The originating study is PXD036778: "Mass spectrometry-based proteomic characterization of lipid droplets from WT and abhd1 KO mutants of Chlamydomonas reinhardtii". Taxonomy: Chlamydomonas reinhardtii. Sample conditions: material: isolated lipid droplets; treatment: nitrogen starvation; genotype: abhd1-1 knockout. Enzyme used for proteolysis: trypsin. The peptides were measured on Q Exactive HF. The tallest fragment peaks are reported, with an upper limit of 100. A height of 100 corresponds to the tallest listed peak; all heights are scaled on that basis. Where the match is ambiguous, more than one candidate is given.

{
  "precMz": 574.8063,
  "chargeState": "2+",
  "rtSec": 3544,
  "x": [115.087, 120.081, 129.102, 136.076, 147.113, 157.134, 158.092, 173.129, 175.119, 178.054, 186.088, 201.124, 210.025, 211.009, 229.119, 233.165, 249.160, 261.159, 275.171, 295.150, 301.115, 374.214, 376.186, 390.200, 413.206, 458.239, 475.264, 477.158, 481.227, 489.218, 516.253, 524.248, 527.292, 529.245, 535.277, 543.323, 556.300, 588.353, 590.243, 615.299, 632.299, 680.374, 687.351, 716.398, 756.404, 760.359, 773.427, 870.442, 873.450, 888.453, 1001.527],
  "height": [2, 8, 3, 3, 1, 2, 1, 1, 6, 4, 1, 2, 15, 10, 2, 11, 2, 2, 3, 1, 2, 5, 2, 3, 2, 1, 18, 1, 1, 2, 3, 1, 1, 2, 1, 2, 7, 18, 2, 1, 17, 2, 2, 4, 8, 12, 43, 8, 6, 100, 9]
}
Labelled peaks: 120.08 = F immonium, 158.09 = y1-NH3, 175.12 = y1, 186.09 = int(GQ), 201.12 = int(LN(+0.98)-CO), 229.12 = int(LN(+0.98)), 233.17 = a2, 261.16 = b2, 301.12 = int(N(+0.98)GQ), 374.21 = y4, 376.19 = b3, 458.24 = y5-NH3, 475.26 = y5, 588.35 = y6, 716.40 = y7, 756.40 = y8-NH3, 773.43 = y8, 870.44 = y9-H2O, 888.45 = y9, 1001.53 = y10
Best candidate: FLN(+0.98)GQITAAGR (confident)
Monoisotopic mass: 1147.5986 Da
Mass error: -0.5 ppm
Bond coverage: 8 of 10
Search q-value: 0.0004
From protein: NAD(P) transhydrogenase, mitochondrial (CHLRE_01g054500v5, A8JCP5)
Order not shown by the fragments: A8-G10